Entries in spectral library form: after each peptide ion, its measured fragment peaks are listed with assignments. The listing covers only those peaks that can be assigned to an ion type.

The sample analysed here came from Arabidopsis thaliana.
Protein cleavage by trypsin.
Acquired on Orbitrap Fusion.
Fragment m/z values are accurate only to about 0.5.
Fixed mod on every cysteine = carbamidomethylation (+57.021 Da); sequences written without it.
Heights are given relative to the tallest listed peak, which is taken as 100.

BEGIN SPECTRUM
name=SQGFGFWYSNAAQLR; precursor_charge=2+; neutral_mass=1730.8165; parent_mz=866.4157
Product m/z  int          ion
136.20       55           imm Y
175.20       72           y1
199.21       26           b2-NH3
216.19       49           b2
487.36       28           y4
607.42       32           b6-NH3
759.52       88           y7
760.57       33           y7 isotope
857.67       90           precursor-H2O^2+
922.57       98           y8
923.49       49           y8 isotope
1108.64      100          y9
1109.64      74           y9 isotope
1255.79      30           y10
1312.78      54           y11
END SPECTRUM
Confidence: 0.99

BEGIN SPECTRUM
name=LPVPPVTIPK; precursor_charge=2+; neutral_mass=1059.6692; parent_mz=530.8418
Product m/z  int          ion
129.22       8            y1-H2O
183.23       19           a2
211.26       47           b2
244.24       20           y2
270.29       14           y5-H2O^2+
310.36       23           b3
376.43       93           y7^2+
426.13       13           y8^2+
474.56       20           y9^2+
476.42       6            a5
654.53       13           y6
686.49       5            b7-H2O
704.50       4            b7
733.55       3            y7-H2O
751.56       100          y7
752.51       41           y7 isotope
817.56       5            b8
818.59       3            b8 isotope
833.50       3            y8-NH3
834.59       2            y8-NH3 isotope
850.59       18           y8
851.62       8            y8 isotope
947.64       8            y9
948.66       3            y9 isotope
END SPECTRUM
Confidence: 0.99

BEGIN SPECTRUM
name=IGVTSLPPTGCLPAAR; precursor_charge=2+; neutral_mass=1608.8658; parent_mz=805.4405
Product m/z  int          ion
171.19       3            b2
175.22       4            y1
270.28       3            b3
343.24       3            a4
353.31       5            b4-H2O
371.23       3            b4
414.33       4            y4
440.29       10           b5-H2O
458.28       7            b5
520.50       35           y10^2+
543.47       7            a6
553.41       10           b6-H2O
571.38       8            b6
796.04       9            precursor-H2O^2+
827.53       3            y8-H2O
942.56       10           y9
943.72       4            y9 isotope
1022.60      4            y10-NH3
1039.57      100          y10
1040.57      46           y10 isotope
1152.61      5            y11
1153.61      3            y11 isotope
1239.68      5            y12
1240.70      2            y12 isotope
1340.74      3            y13
END SPECTRUM
Confidence: 0.99

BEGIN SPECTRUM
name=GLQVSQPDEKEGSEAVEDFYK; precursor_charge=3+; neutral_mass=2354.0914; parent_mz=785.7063
Product m/z  int          ion
129.19       8            y1-H2O
136.19       5            imm Y
143.13       22           a2
147.27       8            y1
171.14       15           b2
243.26       10           b5^2+
271.25       8            a3
299.25       46           b3
310.28       7            y2
398.40       11           b4
457.34       8            y3
485.36       5            b5
572.38       8            y4
595.42       4            b6-H2O
613.44       6            b6
701.57       15           y12^2+ or y5
765.81       11           y13^2+
800.49       7            y6
863.21       9            y15-H2O^2+
872.12       100          y15^2+
927.29       18           y16-H2O^2+
979.72       65           y17^2+
1029.26      54           y18^2+
1093.26      12           y19^2+
1144.62      9            y10
1145.63      6            y10 isotope
1273.66      6            y11
1274.61      6            y11 isotope
END SPECTRUM
Confidence: 0.99

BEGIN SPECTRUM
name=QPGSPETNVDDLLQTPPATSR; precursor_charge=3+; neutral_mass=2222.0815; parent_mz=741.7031
Product m/z  int          ion
175.16       21           y1
314.68       37           y6^2+
353.27       15           b4-NH3
531.39       17           y5
599.97       10           y11^2+
628.42       100          y6
629.39       33           y6 isotope
729.55       74           y7
730.54       28           y7 isotope
840.49       19           y8-NH3
857.54       50           y8
858.52       28           y8 isotope
970.66       15           y9
1025.52      9            b10
1122.58      15           b11-H2O
1123.71      11           b11-H2O isotope
1140.58      38           b11
1141.59      19           b11 isotope
1253.58      25           b12
1254.71      11           b12 isotope
END SPECTRUM
Confidence: 0.99